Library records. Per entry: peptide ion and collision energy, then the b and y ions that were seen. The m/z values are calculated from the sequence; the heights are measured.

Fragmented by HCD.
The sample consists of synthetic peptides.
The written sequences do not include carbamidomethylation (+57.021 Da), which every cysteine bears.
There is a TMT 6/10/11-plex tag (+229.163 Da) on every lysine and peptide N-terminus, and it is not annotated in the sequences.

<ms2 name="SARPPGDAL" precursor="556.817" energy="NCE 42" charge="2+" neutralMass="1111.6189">
<mz>132.1019 203.1390 317.2022 321.2003 388.2393 398.2374 455.7508 472.2402 491.2694 544.3405 569.2930 725.3940 796.4312 910.4944</mz>
<intensity>0.11 0.09 0.11 0.02 0.13 0.03 1.00 0.14 0.03 0.07 0.50 0.02 0.04 0.02</intensity>
<annotation>"y1" "y2" "b1" "b4 2+" "b2" "b6 2+" "b7 2+" "y5" "b8 2+" "b3" "y6" "y7" "y8" "b7"</annotation>
</ms2>

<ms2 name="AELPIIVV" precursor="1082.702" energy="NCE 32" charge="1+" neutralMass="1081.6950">
<mz>301.2073 330.2387 430.2499 540.3755 543.3340 640.3867 653.4596 753.4708 866.5549 965.6233</mz>
<intensity>0.12 0.01 0.77 0.05 1.00 0.23 0.02 0.56 0.52 0.26</intensity>
<annotation>"b1" "y3" "b2" "y5" "b3" "b4" "y6" "b5" "b6" "b7"</annotation>
</ms2>

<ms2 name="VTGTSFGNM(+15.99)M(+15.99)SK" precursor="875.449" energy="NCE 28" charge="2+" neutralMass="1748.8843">
<mz>329.2386 376.2757 430.2863 588.3555 822.4559</mz>
<intensity>1.00 0.33 0.33 0.33 0.33</intensity>
<annotation>"b1" "y1" "b2" "b4" "b6"</annotation>
</ms2>

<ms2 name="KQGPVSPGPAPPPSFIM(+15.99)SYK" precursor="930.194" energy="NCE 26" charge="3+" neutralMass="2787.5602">
<mz>376.2757 484.8183 528.3343 539.3391 576.8607 605.3714 609.3255 626.3711 653.8978 657.8519 689.4164 706.3783 715.4867 737.9427 772.5081 773.4065 786.4691 790.4232 867.4603 878.5115 886.4905 910.9764 952.0457 968.6293 1008.5878 1033.5590 1055.6614 1209.7356 1217.6438 1314.6965 1377.8254 1411.7493</mz>
<intensity>0.02 0.04 0.13 0.01 0.01 0.14 0.04 0.03 0.03 0.08 0.82 1.00 0.01 0.16 0.01 0.02 0.03 0.03 0.22 0.01 0.02 0.04 0.01 0.04 0.02 0.01 0.13 0.02 0.03 0.07 0.18 0.08</intensity>
<annotation>"y1" "b5 2+" "b6 2+" "y2" "b7 2+" "b8 2+" "y8 2+" "y3" "b9 2+" "y9 2+" "b10 2+" "y10 2+" "b2" "b11 2+" "b3" "y4" "b12 2+" "y12 2+" "y14 2+" "b14 2+" "y5" "y15 2+" "b15 2+" "b5" "b16 2+" "y6" "b6" "b8" "y8" "y9" "b10" "y10"</annotation>
</ms2>

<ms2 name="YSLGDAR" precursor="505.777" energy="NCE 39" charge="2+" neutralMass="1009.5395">
<mz>175.1190 246.1561 393.2336 480.2656 593.3496 618.3206 650.3711 765.3980 836.4351</mz>
<intensity>0.12 1.00 0.08 0.07 0.04 0.03 0.05 0.39 0.02</intensity>
<annotation>"y1" "y2" "b1" "b2" "b3" "y6" "b4" "b5" "b6"</annotation>
</ms2>

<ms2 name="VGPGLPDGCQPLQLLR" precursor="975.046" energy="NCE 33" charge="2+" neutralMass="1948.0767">
<mz>175.1190 288.2030 329.2386 386.2601 401.2871 529.3456 540.3343 648.8401 653.4184 739.4825 782.4193 810.9299 865.4981 1082.5502 1084.5931 1199.6201 1210.6088 1296.6729 1409.7570 1466.7784 1563.8312 1620.8527</mz>
<intensity>0.19 0.06 0.69 0.36 0.04 0.08 0.27 0.09 0.72 0.21 0.07 0.09 0.55 0.06 1.00 0.07 0.16 0.81 0.07 0.06 0.17 0.31</intensity>
<annotation>"y1" "y2" "b1" "b2" "y3" "y4" "b4" "y11 2+" "b5" "y6" "y14 2+" "y15 2+" "b7" "b9" "y9" "y10" "b10" "y11" "y12" "y13" "y14" "y15"</annotation>
</ms2>

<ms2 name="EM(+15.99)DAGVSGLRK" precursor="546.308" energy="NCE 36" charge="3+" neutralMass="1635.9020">
<mz>323.2341 351.7448 359.2128 376.2757 395.2608 444.7950 473.3058 508.8243 566.3378 621.2751 631.3240 639.8555 692.3123 749.3337 789.5144 848.4022 945.6043 992.4556</mz>
<intensity>0.02 0.10 0.11 0.18 0.04 0.02 0.04 1.00 0.14 0.12 0.02 0.03 0.02 0.12 0.02 0.03 0.01 0.02</intensity>
<annotation>"y3 2+" "y4 2+" "b1" "y1" "y5 2+" "y6 2+" "y7 2+" "y8 2+" "y9 2+" "b3" "b10 2+" "y10 2+" "b4" "b5" "y5" "b6" "y7" "b8"</annotation>
</ms2>

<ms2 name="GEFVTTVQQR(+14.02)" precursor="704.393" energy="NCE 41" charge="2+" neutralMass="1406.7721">
<mz>189.1346 287.1917 317.1932 373.7114 416.2343 445.2518 544.3202 563.3027 645.3679 662.3711 746.4155 763.4188 845.4839 864.4664 963.5349 992.5524 1091.5934 1121.5950 1219.6520</mz>
<intensity>1.00 0.29 0.10 0.06 0.69 0.06 0.05 0.60 0.05 0.33 0.15 0.23 0.05 0.21 0.06 0.07 0.03 0.02 0.01</intensity>
<annotation>"y1" "b1" "y2" "y6 2+" "b2" "y3" "y4" "b3" "y5" "b4" "y6" "b5" "y7" "b6" "b7" "y8" "b8" "y9" "b9"</annotation>
</ms2>

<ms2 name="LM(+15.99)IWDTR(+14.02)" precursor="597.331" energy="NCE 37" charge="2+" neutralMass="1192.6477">
<mz>189.1346 290.1823 343.2543 490.2897 591.2885 603.3737 704.3726 904.4800</mz>
<intensity>0.09 1.00 0.10 0.03 0.01 0.03 0.01 0.07</intensity>
<annotation>"y1" "y2" "b1" "b2" "y4" "b3" "y5" "b5"</annotation>
</ms2>